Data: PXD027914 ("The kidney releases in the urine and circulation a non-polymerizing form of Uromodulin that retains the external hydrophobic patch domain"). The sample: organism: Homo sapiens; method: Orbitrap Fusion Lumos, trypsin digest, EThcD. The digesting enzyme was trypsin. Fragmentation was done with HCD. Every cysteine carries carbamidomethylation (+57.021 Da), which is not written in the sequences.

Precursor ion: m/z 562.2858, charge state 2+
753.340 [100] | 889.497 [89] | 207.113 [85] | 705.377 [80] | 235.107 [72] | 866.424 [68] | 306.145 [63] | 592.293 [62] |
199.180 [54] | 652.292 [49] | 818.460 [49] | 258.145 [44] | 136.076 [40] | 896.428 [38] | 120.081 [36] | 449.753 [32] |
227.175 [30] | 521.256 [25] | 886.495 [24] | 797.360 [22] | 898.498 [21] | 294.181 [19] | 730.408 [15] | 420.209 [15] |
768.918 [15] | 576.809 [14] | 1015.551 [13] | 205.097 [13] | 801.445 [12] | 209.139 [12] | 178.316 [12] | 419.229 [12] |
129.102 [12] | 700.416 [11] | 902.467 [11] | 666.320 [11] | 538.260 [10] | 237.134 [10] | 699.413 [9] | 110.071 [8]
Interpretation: SGLITGGEDFK
Match confidence: uncertain, 50%
Next best: SGIITGGEDFK [uncertain, 50%]
Fragment matches under the best match:
ion	m/z
y2	294.181
y6	652.292
y7	753.340
y8	866.424
b3	258.145
y1-H2O	129.102
F immonium	120.081
Likely interfering peptide: AYALLATSADK (2+, m/z 562.30): b2 235.107, b3 306.145, b4 419.229, y4 420.209, y5 521.256, y6 592.293, y7 705.377, y8 818.460, y9 889.497